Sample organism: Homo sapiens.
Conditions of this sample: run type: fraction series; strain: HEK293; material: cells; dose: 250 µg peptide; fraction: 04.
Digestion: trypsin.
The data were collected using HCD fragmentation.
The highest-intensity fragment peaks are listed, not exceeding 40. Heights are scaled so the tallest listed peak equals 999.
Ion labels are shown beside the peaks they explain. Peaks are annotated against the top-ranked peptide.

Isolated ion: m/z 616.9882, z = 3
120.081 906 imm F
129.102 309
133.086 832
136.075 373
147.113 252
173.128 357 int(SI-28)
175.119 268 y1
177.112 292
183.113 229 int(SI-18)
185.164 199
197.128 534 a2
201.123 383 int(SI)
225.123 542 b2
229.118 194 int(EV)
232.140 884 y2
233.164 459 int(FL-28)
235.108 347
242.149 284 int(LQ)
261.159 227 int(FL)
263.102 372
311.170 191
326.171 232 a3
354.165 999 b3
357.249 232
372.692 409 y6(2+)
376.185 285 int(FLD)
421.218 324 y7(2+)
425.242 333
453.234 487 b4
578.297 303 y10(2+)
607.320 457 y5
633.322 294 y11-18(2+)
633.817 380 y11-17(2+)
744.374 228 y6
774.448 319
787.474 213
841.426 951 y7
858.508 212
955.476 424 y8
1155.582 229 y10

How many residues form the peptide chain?
Peptide length = 16 residues.

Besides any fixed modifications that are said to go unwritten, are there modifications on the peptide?
Yes, the peptide is modified: cyclisation to pyroglutamate on the N-terminus.

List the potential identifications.
1. (-17.03)-QLEVLQSINPHFLDGR - 99%

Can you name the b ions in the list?
b2, b3 and b4.

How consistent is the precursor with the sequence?
Error -5.5 ppm vs. calculated m/z 616.9916.